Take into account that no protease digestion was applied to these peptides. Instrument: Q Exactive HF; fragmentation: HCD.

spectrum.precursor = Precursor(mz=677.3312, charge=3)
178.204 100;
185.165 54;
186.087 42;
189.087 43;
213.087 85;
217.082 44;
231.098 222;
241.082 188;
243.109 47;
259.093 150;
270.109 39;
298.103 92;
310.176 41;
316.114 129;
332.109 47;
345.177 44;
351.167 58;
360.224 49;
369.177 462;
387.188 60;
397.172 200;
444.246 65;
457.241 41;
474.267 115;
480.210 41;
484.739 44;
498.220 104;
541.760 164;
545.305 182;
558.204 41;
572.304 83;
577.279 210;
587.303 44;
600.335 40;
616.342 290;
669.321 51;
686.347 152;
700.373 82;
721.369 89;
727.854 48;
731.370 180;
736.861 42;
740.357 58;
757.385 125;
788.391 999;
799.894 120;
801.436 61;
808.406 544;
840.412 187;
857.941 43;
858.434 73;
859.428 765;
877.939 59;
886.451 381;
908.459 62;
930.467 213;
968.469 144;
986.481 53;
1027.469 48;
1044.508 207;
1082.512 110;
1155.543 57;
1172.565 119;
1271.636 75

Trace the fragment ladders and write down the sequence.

The precursor at m/z 677.3312 with charge 3+ has a neutral mass of 2028.972 Da.

For the y series, read from the C-terminus and start from water plus a proton (19.018):
y? 360.224: +341.206 = an unresolved gap
y? 474.267: +114.043 = N
y? 545.305: +71.038 = A
y? 616.342: +71.037 = A
y? 731.370: +115.028 = D
y? 788.391: +57.021 = G
y? 859.428: +71.037 = A
y? 930.467: +71.039 = A
y? 1044.508: +114.041 = N
y? 1172.565: +128.057 = Q
y? 1271.636: +99.071 = V
Difference between MH+ and the last y ion: 758.34 = an unresolved gap

b series read N-terminus first; origin at a proton (1.007):
b2 259.093: +258.086 = possibly E + E
b3 316.114: +57.021 = G
b? 986.481: +670.367 = an unresolved gap

Joining the ladders at b 316.114 and y 1271.636: 443.24 = an unresolved gap

Reading, N- to C-terminus: (258.086 Da)G(443.24 Da)VQNAAGDAAN(341.206 Da) (unresolved stretches are given as masses).

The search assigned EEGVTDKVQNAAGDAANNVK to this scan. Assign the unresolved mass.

EE accounts for the 258.086 gap (calc. 258.085).
VTDK accounts for the 443.24 gap (calc. 443.238).
NVK accounts for the 341.206 gap (calc. 341.206).
Whole peptide: calculated 2028.971 Da, measured 2028.972.

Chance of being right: 0.99
Assigned peaks: 360.224 y3, 474.267 y4, 545.305 y5, 616.342 y6, 731.370 y7, 788.391 y8, 859.428 y9, 930.467 y10, 1044.508 y11, 1172.565 y12, 1271.636 y13, 700.373 y14++, 808.406 y16++, 857.941 y17++, 886.451 y18++, 259.093 b2, 316.114 b3, 986.481 b9, 457.241 y4-NH3, 1155.543 y12-NH3, 799.894 y16-NH3++, 877.939 y18-NH3++, 241.082 b2-H2O, 298.103 b3-H2O, 397.172 b4-H2O, 498.220 b5-H2O, 840.412 b8-H2O, 968.469 b9-H2O, 484.739 b9-H2O++, 1082.512 b10-H2O, 541.760 b10-H2O++, 577.279 b11-H2O++, 231.098 a2, 186.087 int(NA), 243.109 int(QN), 345.177 int(TDK), 387.188 int(EGVT), 444.246 int(VTDK)
Another precursor seems to contribute: SEDPEPQTSEETIDEPVK, charge 3, m/z 677.31; its peaks: 217.082 b2, 332.109 b3, 558.204 b5, 587.303 y5, 801.436 y7